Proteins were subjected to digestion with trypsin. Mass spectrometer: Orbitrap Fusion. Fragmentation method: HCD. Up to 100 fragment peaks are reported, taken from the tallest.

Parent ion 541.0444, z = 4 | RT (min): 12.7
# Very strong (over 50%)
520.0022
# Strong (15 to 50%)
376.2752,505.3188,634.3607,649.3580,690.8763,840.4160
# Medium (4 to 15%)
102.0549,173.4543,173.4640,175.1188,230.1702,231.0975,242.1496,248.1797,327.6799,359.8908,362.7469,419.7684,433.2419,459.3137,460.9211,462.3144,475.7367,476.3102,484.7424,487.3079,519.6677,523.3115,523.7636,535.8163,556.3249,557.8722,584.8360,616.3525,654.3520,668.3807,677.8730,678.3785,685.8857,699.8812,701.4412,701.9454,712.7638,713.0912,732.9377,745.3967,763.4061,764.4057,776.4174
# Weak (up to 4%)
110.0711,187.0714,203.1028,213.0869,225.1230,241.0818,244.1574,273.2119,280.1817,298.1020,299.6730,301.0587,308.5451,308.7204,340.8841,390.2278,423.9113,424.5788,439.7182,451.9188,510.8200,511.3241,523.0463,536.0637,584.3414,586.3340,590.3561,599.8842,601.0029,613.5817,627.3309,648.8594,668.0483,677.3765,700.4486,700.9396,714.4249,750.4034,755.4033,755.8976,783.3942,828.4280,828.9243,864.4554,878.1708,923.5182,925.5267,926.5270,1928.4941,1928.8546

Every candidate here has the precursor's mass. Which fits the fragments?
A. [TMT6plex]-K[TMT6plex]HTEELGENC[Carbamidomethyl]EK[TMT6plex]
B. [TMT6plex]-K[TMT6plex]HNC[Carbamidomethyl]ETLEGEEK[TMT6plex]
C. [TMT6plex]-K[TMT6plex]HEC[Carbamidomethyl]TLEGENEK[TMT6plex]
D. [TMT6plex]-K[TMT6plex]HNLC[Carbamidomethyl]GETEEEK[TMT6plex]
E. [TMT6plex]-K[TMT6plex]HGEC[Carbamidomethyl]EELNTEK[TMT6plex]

D fits best. Matches (b and y ions) = 4 for A, 8 for B, 4 for C, 17 for D and 4 for E.

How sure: 0.99
Assigned peaks: immonium E (102.0549) | immonium H (110.0711) | tag ion (230.1702) | y2-H2O^2+ (244.1574) | b3^3+ (280.1817) | b2^2+ (362.7469) | y1 (376.2752) | b6^3+ (390.2278) | b3^2+ (419.7684) | b7^3+ (433.2419) | b4^2+ (476.3102) | y2-H2O (487.3079) | y2 (505.3188) | b5^2+ (556.3249) | b6^2+ (584.8360) | y3-H2O (616.3525) | y3 (634.3607) | b7^2+ (649.3580) | b8-H2O^2+ (690.8763) | b8^2+ (699.8812) | y4-H2O (745.3967) | b9-H2O^2+ (755.4033) | y4 (763.4061) | b9^2+ (764.4057) | b10^2+ (828.9243) | y5 (864.4554)